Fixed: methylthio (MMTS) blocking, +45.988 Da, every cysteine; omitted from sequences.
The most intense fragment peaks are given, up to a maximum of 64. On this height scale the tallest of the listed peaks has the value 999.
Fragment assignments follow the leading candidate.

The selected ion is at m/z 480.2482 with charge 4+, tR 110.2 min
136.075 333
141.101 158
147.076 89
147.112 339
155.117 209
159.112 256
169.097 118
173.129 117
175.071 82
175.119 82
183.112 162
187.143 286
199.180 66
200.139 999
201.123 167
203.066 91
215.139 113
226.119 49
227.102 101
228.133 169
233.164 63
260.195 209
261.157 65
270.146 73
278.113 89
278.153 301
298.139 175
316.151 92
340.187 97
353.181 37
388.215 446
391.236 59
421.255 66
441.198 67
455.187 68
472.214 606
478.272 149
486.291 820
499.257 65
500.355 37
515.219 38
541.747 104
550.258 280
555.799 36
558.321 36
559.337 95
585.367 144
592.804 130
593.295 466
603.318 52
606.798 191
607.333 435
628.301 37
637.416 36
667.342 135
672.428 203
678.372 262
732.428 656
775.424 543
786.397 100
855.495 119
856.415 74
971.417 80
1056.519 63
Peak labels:
ion	m/z
y1 +K	147.112
y2 +M	278.153
y3 +L	391.236
y4 +S	478.272
y5 +D	593.295
y11^2	667.342
b4	472.214
b9^2	550.258
b10^2 +L	606.798
b2-NH3	226.119
b4-NH3	455.187
b9-NH3^2	541.747
int IDS-H2O	298.139
int IDS	316.151
int QDRD	515.219
Sequence: KNNDIQDRDLIDSLMK - confident
Modifications: none
Monoisotopic mass: 1916.9626 Da
Share of listed intensity explained: 26%
Cleavages seen: 9 of 15
From protein: Lanosterol 14-alpha demethylase CYP51 (ERG11, P10614)
Order not fixed by the main ion series: K1-D4, Q6-D9

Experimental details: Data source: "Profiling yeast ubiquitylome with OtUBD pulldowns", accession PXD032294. Origin (species): Saccharomyces cerevisiae. The digesting enzyme was trypsin. Acquired on Q Exactive.